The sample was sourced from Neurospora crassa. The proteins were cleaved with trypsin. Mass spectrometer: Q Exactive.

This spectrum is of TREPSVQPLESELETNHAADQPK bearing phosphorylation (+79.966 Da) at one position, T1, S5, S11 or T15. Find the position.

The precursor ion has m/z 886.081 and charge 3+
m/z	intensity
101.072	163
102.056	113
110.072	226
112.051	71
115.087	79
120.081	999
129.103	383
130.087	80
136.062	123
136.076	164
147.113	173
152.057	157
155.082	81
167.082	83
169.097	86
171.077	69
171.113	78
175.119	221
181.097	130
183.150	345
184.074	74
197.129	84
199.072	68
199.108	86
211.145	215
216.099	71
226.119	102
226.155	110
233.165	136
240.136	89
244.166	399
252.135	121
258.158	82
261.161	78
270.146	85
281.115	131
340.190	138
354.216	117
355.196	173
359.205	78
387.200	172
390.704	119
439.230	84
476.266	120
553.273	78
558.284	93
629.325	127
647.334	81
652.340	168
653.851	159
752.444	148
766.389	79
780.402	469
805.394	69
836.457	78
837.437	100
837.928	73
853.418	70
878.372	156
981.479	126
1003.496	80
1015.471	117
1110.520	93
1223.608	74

A fit to b(2) at 258.158 and b(3) at 387.200 is obtained with S5 and not with T1. b(7) at 878.372 and y(18)^2 at 1003.496 can be explained by S5 but not by S11. Agreement with b(7) at 878.372, y(9) at 981.479 and y(10) at 1110.520 is found for S5 but not for T15. The modification lies on S5, hence TREPS[Phospho]VQPLESELETNHAADQPK.

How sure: confident
Interpreted peaks: 101.072 (immonium Q), 102.056 (immonium E), 110.072 (immonium H), 129.103 (y(1)-H2O), 130.087 (y(1)-NH3), 147.113 (y(1)), 226.155 (y(2)-H2O), 244.166 (y(2)), 258.158 (b(2)), 340.190 (internal-PLE), 354.216 (y(3)-H2O), 355.196 (y(3)-NH3), 359.205 (a(3)), 387.200 (b(3)), 390.704 (b(7)-H3PO4^2), 439.230 (b(8)-H3PO4^2), 553.273 (b(5)-H3PO4), 558.284 (y(5)), 629.325 (y(6)), 652.340 (b(6)-H3PO4), 766.389 (y(7)), 780.402 (b(7)-H3PO4), 853.418 (parent-H3PO4^3), 878.372 (b(7)), 981.479 (y(9)), 1003.496 (y(18)^2), 1110.520 (y(10)), 1223.608 (y(11))